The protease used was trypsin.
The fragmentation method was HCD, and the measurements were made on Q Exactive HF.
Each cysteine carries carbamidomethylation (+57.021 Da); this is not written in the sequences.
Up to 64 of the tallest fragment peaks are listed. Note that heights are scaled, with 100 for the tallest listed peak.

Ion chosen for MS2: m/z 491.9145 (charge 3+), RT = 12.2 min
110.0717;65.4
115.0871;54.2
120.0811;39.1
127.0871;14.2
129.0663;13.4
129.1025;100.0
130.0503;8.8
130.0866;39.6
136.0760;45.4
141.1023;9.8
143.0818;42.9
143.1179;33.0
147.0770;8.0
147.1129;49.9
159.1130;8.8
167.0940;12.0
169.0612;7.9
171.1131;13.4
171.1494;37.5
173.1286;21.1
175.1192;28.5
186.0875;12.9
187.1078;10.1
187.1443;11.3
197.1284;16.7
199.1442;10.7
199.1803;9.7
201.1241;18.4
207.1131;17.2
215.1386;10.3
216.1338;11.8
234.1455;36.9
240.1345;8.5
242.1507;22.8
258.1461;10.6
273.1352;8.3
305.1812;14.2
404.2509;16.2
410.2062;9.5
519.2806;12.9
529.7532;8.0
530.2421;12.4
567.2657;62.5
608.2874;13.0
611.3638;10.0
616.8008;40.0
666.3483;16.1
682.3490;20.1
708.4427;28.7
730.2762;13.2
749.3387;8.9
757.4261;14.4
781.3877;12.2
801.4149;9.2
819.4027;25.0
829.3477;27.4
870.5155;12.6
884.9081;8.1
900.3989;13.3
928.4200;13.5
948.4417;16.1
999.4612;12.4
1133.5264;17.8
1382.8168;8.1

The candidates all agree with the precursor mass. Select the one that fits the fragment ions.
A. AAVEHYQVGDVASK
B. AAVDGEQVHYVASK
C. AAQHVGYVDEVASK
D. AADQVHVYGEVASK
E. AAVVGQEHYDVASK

E
b and y ions matched in the spectrum: 8 for A, 7 for B, 5 for C, 5 for D and 14 for E.

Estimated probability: 0.99
Assigned peaks: {"imm(H)": 110.0717, "a2": 115.0871, "y1-H2O": 129.1025, "y1-NH3": 130.0866, "imm(Y)": 136.0760, "b2": 143.0818, "int(AV-CO)": 143.1179, "y1": 147.1129, "int(AV)": 171.1131, "int(VV-CO)": 171.1494, "int(GQ)": 186.0875, "int(VV)": 199.1442, "y2-H2O": 216.1338, "y2": 234.1455, "int(VAS-H2O)": 240.1345, "b3": 242.1507, "int(VAS)": 258.1461, "y3": 305.1812, "y4": 404.2509, "y7 2+": 410.2062, "y5": 519.2806, "y9-H2O 2+": 529.7532, "y9-NH3 2+": 530.2421, "y10 2+": 567.2657, "y11-NH3 2+": 608.2874, "y11 2+": 616.8008, "y6": 682.3490, "y7": 819.4027, "y8": 948.4417, "y10": 1133.5264}